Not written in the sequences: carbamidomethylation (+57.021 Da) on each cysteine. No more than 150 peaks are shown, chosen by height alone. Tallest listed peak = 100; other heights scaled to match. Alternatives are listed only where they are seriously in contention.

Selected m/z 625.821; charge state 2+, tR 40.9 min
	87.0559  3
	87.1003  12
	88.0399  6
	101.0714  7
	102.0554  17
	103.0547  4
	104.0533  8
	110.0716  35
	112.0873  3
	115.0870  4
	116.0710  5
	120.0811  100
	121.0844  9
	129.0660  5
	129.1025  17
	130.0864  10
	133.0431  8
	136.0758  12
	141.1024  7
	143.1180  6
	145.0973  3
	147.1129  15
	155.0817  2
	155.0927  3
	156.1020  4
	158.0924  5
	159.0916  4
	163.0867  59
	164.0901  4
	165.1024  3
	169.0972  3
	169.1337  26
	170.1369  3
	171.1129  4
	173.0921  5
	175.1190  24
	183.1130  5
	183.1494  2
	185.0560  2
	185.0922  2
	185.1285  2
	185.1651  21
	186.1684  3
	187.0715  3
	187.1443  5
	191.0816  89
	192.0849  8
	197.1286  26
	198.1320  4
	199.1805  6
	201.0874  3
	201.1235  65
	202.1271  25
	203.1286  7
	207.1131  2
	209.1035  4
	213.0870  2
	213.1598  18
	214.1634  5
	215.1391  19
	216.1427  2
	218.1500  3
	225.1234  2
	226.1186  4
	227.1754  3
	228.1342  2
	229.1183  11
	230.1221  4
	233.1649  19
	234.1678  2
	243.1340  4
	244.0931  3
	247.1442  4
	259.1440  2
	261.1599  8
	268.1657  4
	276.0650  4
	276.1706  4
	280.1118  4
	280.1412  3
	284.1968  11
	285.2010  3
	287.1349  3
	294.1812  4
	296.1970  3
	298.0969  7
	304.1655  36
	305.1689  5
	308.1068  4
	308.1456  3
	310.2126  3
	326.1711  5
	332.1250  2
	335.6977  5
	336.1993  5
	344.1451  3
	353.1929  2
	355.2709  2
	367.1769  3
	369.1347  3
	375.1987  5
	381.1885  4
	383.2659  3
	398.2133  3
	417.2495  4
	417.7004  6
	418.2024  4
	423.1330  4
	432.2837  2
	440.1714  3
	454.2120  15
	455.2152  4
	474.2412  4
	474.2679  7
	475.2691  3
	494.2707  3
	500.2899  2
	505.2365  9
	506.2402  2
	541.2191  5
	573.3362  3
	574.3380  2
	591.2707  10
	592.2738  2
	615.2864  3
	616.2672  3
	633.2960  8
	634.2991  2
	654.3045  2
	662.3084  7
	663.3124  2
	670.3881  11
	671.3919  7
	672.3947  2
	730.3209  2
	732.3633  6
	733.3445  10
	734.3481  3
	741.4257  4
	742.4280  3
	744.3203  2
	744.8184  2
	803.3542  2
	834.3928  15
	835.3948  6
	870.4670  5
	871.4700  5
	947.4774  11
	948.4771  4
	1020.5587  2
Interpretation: [Carbamyl]-FILTAAHCFK (0.90)
Modified residues: carbamylation on the N-terminus; Chemical formula: C58H87N15O14S; Share of listed intensity explained: 51%; Bonds covered: 9 of 9; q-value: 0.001
Labelled peaks: 110.0716 = imm(H), 120.0811 = imm(F), 121.0844 = imm(F) 13C, 129.1025 = y1-H2O, 130.0864 = y1-NH3, 133.0431 = imm(C(cam)), 145.0973 = internal TA-CO, 147.1129 = y1, 155.0817 = internal TA-H2O, 163.0867 = a1, 164.0901 = a1 13C, 173.0921 = internal TA, 187.1443 = internal LT-CO, 191.0816 = b1, 192.0849 = b1 13C, 197.1286 = internal LT-H2O, 198.1320 = internal LT-H2O 13C, 199.1805 = internal IL-CO, 209.1035 = internal AH, 215.1391 = internal LT, 216.1427 = internal LT 13C, 227.1754 = internal IL, 276.1706 = a2, 280.1118 = internal CF-CO, 280.1412 = internal AAH, 294.1812 = y2, 298.0969 = internal HC, 304.1655 = b2, 305.1689 = b2 13C, 308.1068 = internal CF, 367.1769 = y6 2+, 369.1347 = internal AHC, 381.1885 = internal TAAH, 417.2495 = b3, 417.7004 = y7 2+, 418.2024 = y7 2+ 13C, 440.1714 = internal AAHC, 454.2120 = y3, 455.2152 = y3 13C, 474.2412 = y8 2+, 500.2899 = b4-H2O, 591.2707 = y4, 592.2738 = y4 13C, 662.3084 = y5, 663.3124 = y5 13C, 733.3445 = y6, 734.3481 = y6 13C, 834.3928 = y7, 835.3948 = y7 13C, 947.4774 = y8, 948.4771 = y8 13C

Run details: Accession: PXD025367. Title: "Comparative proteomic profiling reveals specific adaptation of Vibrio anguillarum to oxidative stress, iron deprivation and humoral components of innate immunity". Protease for the digest: trypsin. The instrument in this experiment was Q Exactive; ions were fragmented by HCD.